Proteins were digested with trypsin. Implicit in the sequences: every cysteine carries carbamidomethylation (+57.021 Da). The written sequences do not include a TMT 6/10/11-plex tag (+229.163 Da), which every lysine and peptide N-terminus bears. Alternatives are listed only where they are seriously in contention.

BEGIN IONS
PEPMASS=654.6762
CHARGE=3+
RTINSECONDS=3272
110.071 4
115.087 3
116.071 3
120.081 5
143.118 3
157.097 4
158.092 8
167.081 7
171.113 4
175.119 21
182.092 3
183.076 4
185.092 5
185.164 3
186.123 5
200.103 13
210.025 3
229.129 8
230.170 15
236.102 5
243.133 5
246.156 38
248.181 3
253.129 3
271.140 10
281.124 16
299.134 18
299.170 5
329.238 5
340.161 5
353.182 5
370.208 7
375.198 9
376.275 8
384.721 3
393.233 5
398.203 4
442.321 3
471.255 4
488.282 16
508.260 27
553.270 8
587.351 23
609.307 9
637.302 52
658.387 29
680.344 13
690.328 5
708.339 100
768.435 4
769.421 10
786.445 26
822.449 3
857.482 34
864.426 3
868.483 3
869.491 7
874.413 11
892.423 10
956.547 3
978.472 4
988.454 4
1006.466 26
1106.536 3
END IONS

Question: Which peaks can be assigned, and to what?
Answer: y1+ at 175.119, y2+ at 246.156, y3+ at 375.198, y4+ at 488.282, y5+ at 587.351, y6+ at 658.387, y7+ at 786.445, y8+ at 857.482, y9+ at 956.547, b1+ at 393.233, b2+ at 508.260, b3+ at 637.302, b4+ at 708.339, b6+ at 892.423, b7+ at 1006.466, y1-NH3+ at 158.092, y2-NH3+ at 229.129, y4-NH3+ at 471.255, y7-H2O+ at 768.435, y7-NH3+ at 769.421, y7-H2O++ at 384.721, b4-H2O+ at 690.328, b6-H2O+ at 874.413, b7-H2O+ at 988.454, a3+ at 609.307, a4+ at 680.344, a6+ at 864.426, a7+ at 978.472, internal-VA-CO at 143.118, internal-PS-CO at 157.097, internal-PS-H2O at 167.081, internal-VA at 171.113, internal-PS at 185.092, internal-AQ at 200.103, internal-IE at 243.133, internal-AQA at 271.140, internal-PSN-H2O at 281.124, internal-PSN at 299.134, internal-VAQ at 299.170, internal-VAQA at 370.208, internal-PSNV at 398.203, tag ion at 230.170

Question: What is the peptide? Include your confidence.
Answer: YDEAPSNVAQAVIEAR, probability 99%

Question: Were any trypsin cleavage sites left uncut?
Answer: Zero.